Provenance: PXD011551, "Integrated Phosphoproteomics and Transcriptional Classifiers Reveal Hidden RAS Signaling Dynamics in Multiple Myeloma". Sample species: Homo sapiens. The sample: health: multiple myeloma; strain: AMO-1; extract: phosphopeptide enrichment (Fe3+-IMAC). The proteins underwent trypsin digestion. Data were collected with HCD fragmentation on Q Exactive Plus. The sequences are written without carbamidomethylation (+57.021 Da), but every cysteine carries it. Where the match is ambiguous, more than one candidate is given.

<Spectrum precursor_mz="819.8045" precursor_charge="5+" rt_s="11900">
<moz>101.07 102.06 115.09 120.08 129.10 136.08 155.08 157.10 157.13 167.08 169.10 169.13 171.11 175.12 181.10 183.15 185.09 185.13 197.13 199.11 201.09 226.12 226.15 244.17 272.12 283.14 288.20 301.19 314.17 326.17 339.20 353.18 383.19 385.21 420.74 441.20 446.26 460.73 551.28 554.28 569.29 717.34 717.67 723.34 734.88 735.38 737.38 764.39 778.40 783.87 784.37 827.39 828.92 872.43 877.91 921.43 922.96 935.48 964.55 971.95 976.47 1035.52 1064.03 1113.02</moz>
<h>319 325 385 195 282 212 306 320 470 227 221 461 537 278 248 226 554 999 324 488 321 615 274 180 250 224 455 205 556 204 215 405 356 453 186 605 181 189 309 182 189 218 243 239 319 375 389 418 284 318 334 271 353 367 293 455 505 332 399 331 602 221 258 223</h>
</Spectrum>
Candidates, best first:
1) LAEAPSPAPTPSPTPVEDLGPQTSTSPGRLS[Phospho]PDFAEELR 90%
Modifications: phosphorylation on S31 | Calculated monoisotopic mass: 4093.9522 Da | Error: +8.3 ppm | Explained intensity: 84% | Precursor neutral mass: 4093.986 Da | Order not fixed by the main ion series: L1-A2, P5-S6, P7-A8, P9-T10, P11-L19, P21-Q22, P27-S31, P32-D33, F34-E37
Interpreted peaks: 175.12 y1 +R; 288.20 y2 +L; 764.39 y6; 976.47 y8 +PD; 783.87 y13²⁺; 827.39 y14²⁺ +S; 877.91 y15²⁺ +T; 921.43 y16²⁺ +S; 971.95 y17²⁺ +T; 723.34 y19³⁺ +PQ; 1113.02 y20²⁺ +G; 185.13 b2 +LA; 314.17 b3 +E; 385.21 b4 +A; 569.29 b6 +PS; 737.38 b8 +PA; 935.48 b10 +PT; 734.88 y13-H3PO4²⁺; 778.40 y14-H3PO4²⁺; 828.92 y15-H3PO4²⁺; 872.43 y16-H3PO4²⁺; 922.96 y17-H3PO4²⁺; 1035.52 y19-H3PO4²⁺; 1064.03 y20-H3PO4²⁺; 551.28 b6-H2O; 157.13 a2; 155.08 internal GP; 157.10 internal PS-CO; 167.08 internal PS-H2O; 169.10 internal AP; 169.13 internal PV-CO; 171.11 internal LG; 181.10 internal PT-H2O; 185.09 internal PS; 197.13 internal PV; 199.11 internal PT; 201.09 internal AE; 226.12 internal PQ; 272.12 internal AEA; 283.14 internal GPQ; 326.17 internal PVE; 353.18 internal APSP; 383.19 internal PTPS; 441.20 internal PVED; 101.07 immonium Q; 102.06 immonium E; 120.08 immonium F; 735.38 y13-H3PO4²⁺ isotope; 784.37 y13²⁺ isotope